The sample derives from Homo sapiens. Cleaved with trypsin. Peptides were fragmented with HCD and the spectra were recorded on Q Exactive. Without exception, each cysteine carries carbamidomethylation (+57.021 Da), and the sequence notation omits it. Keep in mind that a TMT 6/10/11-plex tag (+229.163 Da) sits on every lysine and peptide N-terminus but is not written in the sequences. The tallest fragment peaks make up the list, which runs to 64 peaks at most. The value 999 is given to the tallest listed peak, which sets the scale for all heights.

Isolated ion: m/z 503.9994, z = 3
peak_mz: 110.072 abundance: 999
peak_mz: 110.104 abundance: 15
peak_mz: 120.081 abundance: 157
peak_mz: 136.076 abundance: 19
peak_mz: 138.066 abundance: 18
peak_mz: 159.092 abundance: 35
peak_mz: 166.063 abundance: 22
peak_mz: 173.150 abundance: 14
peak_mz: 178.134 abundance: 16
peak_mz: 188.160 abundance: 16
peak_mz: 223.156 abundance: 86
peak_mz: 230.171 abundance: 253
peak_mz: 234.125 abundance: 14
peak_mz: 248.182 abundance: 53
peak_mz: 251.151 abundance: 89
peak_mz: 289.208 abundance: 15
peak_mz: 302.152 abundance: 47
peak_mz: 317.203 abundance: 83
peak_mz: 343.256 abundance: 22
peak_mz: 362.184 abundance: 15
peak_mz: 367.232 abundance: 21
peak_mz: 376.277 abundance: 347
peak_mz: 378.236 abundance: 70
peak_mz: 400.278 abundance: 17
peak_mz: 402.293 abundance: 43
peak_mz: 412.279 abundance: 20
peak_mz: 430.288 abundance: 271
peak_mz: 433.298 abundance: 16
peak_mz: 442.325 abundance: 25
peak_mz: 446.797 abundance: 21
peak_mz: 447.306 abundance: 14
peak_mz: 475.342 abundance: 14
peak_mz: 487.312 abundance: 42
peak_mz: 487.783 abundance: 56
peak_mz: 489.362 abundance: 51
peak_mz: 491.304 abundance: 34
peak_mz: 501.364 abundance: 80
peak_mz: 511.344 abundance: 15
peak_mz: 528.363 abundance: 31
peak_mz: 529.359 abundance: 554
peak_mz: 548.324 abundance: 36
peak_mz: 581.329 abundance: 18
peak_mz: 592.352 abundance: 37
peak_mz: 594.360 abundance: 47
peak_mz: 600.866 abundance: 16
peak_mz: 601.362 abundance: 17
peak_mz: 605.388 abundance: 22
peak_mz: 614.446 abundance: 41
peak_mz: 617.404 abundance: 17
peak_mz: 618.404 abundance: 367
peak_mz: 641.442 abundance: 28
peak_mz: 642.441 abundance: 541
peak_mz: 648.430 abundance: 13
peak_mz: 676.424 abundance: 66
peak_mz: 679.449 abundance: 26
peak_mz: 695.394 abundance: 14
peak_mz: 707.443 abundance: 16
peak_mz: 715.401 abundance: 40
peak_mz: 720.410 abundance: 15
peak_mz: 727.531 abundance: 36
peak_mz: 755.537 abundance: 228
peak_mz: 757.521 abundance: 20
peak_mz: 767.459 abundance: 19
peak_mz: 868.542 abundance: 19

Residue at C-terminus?
It is lysine (K).

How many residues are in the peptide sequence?
Number of residues: 9.

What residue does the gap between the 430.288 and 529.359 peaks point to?
For a gap of 99.071, the match is valine (V), with residue mass 99.068.

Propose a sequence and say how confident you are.
#1 SLVLLHLEK (almost certain)

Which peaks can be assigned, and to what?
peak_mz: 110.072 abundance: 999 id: H immonium
peak_mz: 110.104 abundance: 15 id: unassigned
peak_mz: 120.081 abundance: 157 id: unassigned
peak_mz: 136.076 abundance: 19 id: unassigned
peak_mz: 138.066 abundance: 18 id: unassigned
peak_mz: 159.092 abundance: 35 id: unassigned
peak_mz: 166.063 abundance: 22 id: unassigned
peak_mz: 173.150 abundance: 14 id: unassigned
peak_mz: 178.134 abundance: 16 id: unassigned
peak_mz: 188.160 abundance: 16 id: unassigned
peak_mz: 223.156 abundance: 86 id: LH-CO internal
peak_mz: 230.171 abundance: 253 id: whole tag
peak_mz: 234.125 abundance: 14 id: unassigned
peak_mz: 248.182 abundance: 53 id: unassigned
peak_mz: 251.151 abundance: 89 id: LH internal
peak_mz: 289.208 abundance: 15 id: a1
peak_mz: 302.152 abundance: 47 id: unassigned
peak_mz: 317.203 abundance: 83 id: b1
peak_mz: 343.256 abundance: 22 id: unassigned
peak_mz: 362.184 abundance: 15 id: unassigned
peak_mz: 367.232 abundance: 21 id: unassigned
peak_mz: 376.277 abundance: 347 id: y1
peak_mz: 378.236 abundance: 70 id: y4++
peak_mz: 400.278 abundance: 17 id: unassigned
peak_mz: 402.293 abundance: 43 id: a2
peak_mz: 412.279 abundance: 20 id: b2-H2O
peak_mz: 430.288 abundance: 271 id: b2
peak_mz: 433.298 abundance: 16 id: unassigned
peak_mz: 442.325 abundance: 25 id: unassigned
peak_mz: 446.797 abundance: 21 id: b6++
peak_mz: 447.306 abundance: 14 id: unassigned
peak_mz: 475.342 abundance: 14 id: unassigned
peak_mz: 487.312 abundance: 42 id: y2-H2O
peak_mz: 487.783 abundance: 56 id: unassigned
peak_mz: 489.362 abundance: 51 id: unassigned
peak_mz: 491.304 abundance: 34 id: unassigned
peak_mz: 501.364 abundance: 80 id: a3
peak_mz: 511.344 abundance: 15 id: b3-H2O
peak_mz: 528.363 abundance: 31 id: unassigned
peak_mz: 529.359 abundance: 554 id: b3
peak_mz: 548.324 abundance: 36 id: unassigned
peak_mz: 581.329 abundance: 18 id: unassigned
peak_mz: 592.352 abundance: 37 id: unassigned
peak_mz: 594.360 abundance: 47 id: unassigned
peak_mz: 600.866 abundance: 16 id: unassigned
peak_mz: 601.362 abundance: 17 id: unassigned
peak_mz: 605.388 abundance: 22 id: unassigned
peak_mz: 614.446 abundance: 41 id: a4
peak_mz: 617.404 abundance: 17 id: unassigned
peak_mz: 618.404 abundance: 367 id: y3
peak_mz: 641.442 abundance: 28 id: unassigned
peak_mz: 642.441 abundance: 541 id: b4
peak_mz: 648.430 abundance: 13 id: unassigned
peak_mz: 676.424 abundance: 66 id: unassigned
peak_mz: 679.449 abundance: 26 id: unassigned
peak_mz: 695.394 abundance: 14 id: unassigned
peak_mz: 707.443 abundance: 16 id: unassigned
peak_mz: 715.401 abundance: 40 id: unassigned
peak_mz: 720.410 abundance: 15 id: unassigned
peak_mz: 727.531 abundance: 36 id: unassigned
peak_mz: 755.537 abundance: 228 id: unassigned
peak_mz: 757.521 abundance: 20 id: unassigned
peak_mz: 767.459 abundance: 19 id: unassigned
peak_mz: 868.542 abundance: 19 id: y5